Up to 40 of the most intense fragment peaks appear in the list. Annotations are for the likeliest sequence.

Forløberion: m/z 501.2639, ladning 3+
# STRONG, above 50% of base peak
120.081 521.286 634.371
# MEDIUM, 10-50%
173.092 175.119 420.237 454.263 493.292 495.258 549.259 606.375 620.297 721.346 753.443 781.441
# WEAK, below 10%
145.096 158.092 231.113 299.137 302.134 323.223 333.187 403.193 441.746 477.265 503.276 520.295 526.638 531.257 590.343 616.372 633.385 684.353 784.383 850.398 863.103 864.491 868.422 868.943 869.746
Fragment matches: 175.119 y1, 333.187 y3, 549.259 y5, 620.297 y6, 721.346 y7, 868.422 y8, 420.237 b1, 521.286 b2, 634.371 b3, 781.441 b4, 158.092 y1-NH3, 403.193 y4-NH3, 531.257 y5-H2O, 302.134 y6-NH3++, 850.398 y8-H2O, 503.276 b2-H2O, 616.372 b3-H2O, 864.491 b5-H2O, 493.292 a2, 606.375 a3, 753.443 a4, 495.258 precursor-H2O+++, 145.096 int(TA-CO), 173.092 int(TA), 120.081 imm F
Interpretation: [TMTpro]-DTLFTAESGTR
Conf.: firm
Other candidates: none close
Formula: C58[13C]7H105N15[15N]2O23; Theoretical neutral mass: 1500.7745 Da; Precursor mass error: -3.1 ppm; Bond coverage: 8 of 10; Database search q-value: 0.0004; Protein match: Collagen alpha-1(XIV) chain (COL14A1, Q05707); Protein positions: 1121-1131; Organism: Homo sapiens; Measured neutral mass: 1500.770 Da

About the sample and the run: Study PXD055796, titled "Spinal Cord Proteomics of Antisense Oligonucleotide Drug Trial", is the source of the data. Origin (species): Homo sapiens. Experimental condition: run type: fraction series; material: spinal cord tissue; extract: high-pH reversed-phase peptide fraction; fraction: 62. Digested with trypsin. Fragment spectra were generated by HCD and measured on Orbitrap Astral.